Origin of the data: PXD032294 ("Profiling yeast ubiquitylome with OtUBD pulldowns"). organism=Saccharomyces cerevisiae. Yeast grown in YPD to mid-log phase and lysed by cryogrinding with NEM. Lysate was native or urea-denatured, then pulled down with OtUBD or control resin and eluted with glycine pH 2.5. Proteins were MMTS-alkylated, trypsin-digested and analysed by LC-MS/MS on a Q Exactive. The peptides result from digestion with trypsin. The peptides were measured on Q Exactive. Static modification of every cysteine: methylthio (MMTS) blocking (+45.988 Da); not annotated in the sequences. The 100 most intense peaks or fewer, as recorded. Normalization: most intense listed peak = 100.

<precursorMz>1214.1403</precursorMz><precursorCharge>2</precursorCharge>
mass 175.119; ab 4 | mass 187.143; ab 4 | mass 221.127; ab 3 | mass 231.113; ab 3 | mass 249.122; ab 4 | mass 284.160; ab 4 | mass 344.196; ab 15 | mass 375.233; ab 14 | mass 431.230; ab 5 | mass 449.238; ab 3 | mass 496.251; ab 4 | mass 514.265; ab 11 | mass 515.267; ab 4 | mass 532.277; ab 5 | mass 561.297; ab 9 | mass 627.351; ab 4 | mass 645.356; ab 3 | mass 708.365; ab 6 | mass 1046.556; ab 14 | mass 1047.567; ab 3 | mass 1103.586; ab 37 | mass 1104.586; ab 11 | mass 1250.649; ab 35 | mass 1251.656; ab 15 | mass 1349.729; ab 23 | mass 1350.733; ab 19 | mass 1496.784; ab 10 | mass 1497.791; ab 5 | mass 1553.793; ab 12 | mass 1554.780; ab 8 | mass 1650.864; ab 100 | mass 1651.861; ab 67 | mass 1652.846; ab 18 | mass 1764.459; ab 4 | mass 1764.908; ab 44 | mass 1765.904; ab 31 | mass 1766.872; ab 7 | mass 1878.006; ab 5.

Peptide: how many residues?
22 residues.

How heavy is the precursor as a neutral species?
Computed: 2426.266 Da. Method: (m/z − 1.00728) × 2.

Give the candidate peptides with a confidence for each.
FTLSTINPGFVFGPQLFADSLR, 99%

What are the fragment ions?
y1 = 175.119, a2 = 221.127, b2-H2O = 231.113, b2 = 249.122, b3-H2O = 344.196, y3 = 375.233, b4-H2O = 431.230, b4 = 449.238, b5-H2O = 532.277, y5 = 561.297, b6-H2O = 645.356, y6 = 708.365, y9 = 1046.556, y9 isotope = 1047.567, y10 = 1103.586, y10 isotope = 1104.586, y11 = 1250.649, y11 isotope = 1251.656, y12 = 1349.729, y12 isotope = 1350.733, y13 = 1496.784, y13 isotope = 1497.791, y14 = 1553.793, y15 = 1650.864, y15 isotope = 1651.861, y16 = 1764.908, y16 isotope = 1765.904, y17 = 1878.006